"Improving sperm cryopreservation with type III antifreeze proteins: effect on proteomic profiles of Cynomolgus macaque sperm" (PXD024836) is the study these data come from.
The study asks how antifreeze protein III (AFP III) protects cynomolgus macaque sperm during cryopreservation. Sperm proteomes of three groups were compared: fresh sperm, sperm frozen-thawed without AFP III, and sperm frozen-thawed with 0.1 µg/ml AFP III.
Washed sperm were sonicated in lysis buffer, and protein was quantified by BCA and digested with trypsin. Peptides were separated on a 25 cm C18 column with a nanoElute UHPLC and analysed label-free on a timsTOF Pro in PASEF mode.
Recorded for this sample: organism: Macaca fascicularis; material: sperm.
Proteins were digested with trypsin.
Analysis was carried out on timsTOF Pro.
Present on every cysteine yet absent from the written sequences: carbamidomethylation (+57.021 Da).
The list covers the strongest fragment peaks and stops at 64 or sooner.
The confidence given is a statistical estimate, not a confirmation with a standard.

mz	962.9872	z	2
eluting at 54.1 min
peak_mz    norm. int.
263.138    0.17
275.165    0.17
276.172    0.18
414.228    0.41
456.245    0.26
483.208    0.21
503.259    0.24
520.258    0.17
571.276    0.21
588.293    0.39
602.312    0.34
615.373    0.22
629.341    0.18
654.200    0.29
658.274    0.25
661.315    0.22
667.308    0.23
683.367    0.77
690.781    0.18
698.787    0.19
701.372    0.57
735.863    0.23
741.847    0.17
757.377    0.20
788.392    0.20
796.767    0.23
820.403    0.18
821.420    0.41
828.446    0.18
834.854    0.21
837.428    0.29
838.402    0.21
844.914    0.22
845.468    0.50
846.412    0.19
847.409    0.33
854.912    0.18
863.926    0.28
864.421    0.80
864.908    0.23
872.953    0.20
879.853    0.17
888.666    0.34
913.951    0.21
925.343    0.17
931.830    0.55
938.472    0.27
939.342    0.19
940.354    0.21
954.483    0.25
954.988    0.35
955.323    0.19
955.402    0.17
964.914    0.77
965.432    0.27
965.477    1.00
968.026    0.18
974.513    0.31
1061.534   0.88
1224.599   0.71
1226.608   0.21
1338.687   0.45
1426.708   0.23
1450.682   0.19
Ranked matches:
1) VVSQSSIYSQ(deam)TENLIAGK [confident]
PTMs: deamidation on Q10 | Elemental formula: C83H137N21O31 | Theoretical neutral mass: 1923.9789 Da | Precursor error: -9.9 ppm | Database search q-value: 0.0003 | Measured neutral mass: 1923.960 Da | Residues whose order the peaks leave open: T11-E12, N13-I15, A16-K18
Annotation:
* 1061.534 = y10+
* 864.421 = b8+
* 683.367 = b7-H2O+
* 1224.599 = y11+
* 701.372 = b7+
* 845.468 = y8+
* 414.228 = b4+
* 588.293 = b6+
* 954.988 = p-NH3++ isotope
* 847.409 = b8-NH3+
* 974.513 = y9+
* 863.926 = y16++
* 954.483 = p-NH3++
* 615.373 = y6+
* 571.276 = b6-NH3+
* 846.412 = b8-H2O+
* 820.403 = y15++
* 854.912 = y16-H2O++
* 828.446 = y8-NH3+
* 275.165 = y3+